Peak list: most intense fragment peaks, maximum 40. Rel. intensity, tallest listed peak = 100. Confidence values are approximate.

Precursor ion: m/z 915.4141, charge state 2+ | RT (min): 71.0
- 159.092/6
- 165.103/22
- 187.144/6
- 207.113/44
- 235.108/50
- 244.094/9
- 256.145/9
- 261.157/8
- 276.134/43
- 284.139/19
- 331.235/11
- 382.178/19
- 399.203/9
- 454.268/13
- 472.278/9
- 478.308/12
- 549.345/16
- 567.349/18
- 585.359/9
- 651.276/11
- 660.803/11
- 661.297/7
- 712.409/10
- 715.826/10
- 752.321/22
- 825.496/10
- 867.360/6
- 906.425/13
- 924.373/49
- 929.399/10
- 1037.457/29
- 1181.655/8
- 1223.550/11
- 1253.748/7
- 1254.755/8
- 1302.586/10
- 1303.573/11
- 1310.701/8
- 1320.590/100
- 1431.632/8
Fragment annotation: 1320.590 is y12 | 235.108 is b2 | 924.373 is y9 | 207.113 is a2 | 276.134 is internal FQ | 1037.457 is y10 | 752.321 is y7 | 284.139 is internal PW | 382.178 is b3 | 660.803 is y12++ | 1303.573 is y12-NH3 | 1223.550 is y11 | 651.276 is y6 | 1302.586 is y12-H2O | 715.826 is y13-H2O++ | 256.145 is internal PW-CO | 1431.632 is y13-NH3 | 261.157 is y2 | 159.092 is imm W | 867.360 is y8
Top hit: SFFQPWLGDTGSDMNK
Estimated confidence: 0.99
Also possible: n/a
Chemical formula: C82H116N20O26S | Monoisotopic mass: 1828.8090 Da | Precursor mass error: +2.5 ppm | Explained intensity: 69% | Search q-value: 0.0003 | Protein: Centrosomal protein of 78 kDa (CEP78, Q5JTW2) | Species: Homo sapiens

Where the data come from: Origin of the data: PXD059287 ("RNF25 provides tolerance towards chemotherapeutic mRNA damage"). Sampled organism(s): Homo sapiens. Sample details: strain: HAP1; material: cells; dose: 5 µM; time: 4 hours; extract: diGly (ubiquitin remnant) peptide enrichment. Digest: trypsin. Instrument: Q Exactive Plus; fragmentation: HCD.